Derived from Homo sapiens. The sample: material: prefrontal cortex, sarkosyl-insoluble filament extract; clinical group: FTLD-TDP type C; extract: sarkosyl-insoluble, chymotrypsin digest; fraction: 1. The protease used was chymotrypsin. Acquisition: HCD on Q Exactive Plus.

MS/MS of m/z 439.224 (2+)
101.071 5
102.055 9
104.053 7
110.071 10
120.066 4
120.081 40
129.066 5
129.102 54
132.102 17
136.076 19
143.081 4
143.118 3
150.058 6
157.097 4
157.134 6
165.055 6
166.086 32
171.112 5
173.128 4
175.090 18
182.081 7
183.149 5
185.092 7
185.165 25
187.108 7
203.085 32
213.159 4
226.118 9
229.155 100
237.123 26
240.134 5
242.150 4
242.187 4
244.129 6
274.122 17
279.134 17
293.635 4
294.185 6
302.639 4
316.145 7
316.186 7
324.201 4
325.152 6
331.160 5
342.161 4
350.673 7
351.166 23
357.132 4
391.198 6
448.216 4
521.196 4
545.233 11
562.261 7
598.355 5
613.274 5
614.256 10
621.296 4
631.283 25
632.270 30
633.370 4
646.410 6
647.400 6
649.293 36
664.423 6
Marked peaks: 132.102 -> y1 +L; 229.155 -> y2 +P; 316.186 -> y3 +S; 244.129 -> b2 +KD; 391.198 -> b3 +F; 448.216 -> b4 +G; 562.261 -> b5 +N; 649.293 -> b6 +S; 325.152 -> b6^2; 226.118 -> b2-18; 545.233 -> b5-17; 631.283 -> b6-18; 632.270 -> b6-17; 316.145 -> b6-18^2; 621.296 -> a6; 120.081 -> imm(F)
Peptide: KDFGNSPL
Estimated confidence: 0.99
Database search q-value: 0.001; Protein's organism: Homo sapiens; Measured neutral mass: 876.433 Da; Termini: one end was not made by the enzyme; Order taken from the database: K1-D2